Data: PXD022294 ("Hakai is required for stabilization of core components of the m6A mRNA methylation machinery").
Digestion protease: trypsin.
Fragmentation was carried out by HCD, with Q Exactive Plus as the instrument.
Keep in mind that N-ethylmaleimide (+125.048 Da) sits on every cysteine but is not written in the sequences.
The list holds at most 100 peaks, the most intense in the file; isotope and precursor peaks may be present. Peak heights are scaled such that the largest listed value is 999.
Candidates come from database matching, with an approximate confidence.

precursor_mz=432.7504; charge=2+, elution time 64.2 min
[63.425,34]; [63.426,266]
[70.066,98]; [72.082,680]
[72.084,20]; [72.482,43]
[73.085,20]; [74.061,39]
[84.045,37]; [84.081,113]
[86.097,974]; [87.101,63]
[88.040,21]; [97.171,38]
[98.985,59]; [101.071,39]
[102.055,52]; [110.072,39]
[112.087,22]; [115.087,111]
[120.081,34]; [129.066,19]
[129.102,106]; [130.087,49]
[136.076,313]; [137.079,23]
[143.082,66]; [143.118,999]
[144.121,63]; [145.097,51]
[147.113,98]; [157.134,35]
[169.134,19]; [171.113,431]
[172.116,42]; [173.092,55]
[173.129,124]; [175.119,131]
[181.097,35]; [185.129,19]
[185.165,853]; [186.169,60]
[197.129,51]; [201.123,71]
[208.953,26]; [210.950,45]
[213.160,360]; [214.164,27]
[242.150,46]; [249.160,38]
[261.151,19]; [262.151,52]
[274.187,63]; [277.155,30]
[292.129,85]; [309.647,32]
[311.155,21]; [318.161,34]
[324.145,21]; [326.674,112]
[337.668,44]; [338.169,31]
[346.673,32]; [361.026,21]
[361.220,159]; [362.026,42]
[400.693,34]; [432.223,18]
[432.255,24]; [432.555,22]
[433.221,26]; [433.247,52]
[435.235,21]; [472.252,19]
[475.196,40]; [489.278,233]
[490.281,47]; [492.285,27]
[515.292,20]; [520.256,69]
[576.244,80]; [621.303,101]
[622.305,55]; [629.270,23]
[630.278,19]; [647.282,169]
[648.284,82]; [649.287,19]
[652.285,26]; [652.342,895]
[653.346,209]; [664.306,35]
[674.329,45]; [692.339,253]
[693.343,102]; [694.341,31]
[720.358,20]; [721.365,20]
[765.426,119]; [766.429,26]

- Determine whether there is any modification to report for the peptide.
  None to report.

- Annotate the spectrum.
  175.119 is y1, 262.151 is y2, 361.220 is y3, 489.278 is y4, 652.342 is y5, 326.674 is y5^2, 765.426 is y6, 213.160 is b2, 472.252 is y4-17, 318.161 is y5-17^2, 185.165 is a2, 249.160 is int(LY-28), 277.155 is int(LY), 292.129 is int(YQ), 72.082 is immonium V, 84.045 is immonium Q-17, 86.097 is immonium L/I, 101.071 is immonium Q, 112.087 is immonium R-17, 136.076 is immonium Y, 73.085 is immonium V M+1, 87.101 is immonium L/I M+1, 137.079 is immonium Y M+1, 186.169 is a2 M+1, 214.164 is b2 M+1, 490.281 is y4 M+1, 653.346 is y5 M+1, 766.429 is y6 M+1

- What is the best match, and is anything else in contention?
  VLYQVSR - very high

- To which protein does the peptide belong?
  Trithorax group protein osa (osa, Q8IN94), residues 2498 to 2504.

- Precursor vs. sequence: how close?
  The calculated value is m/z 432.7505, and the resulting error is -0.3 ppm.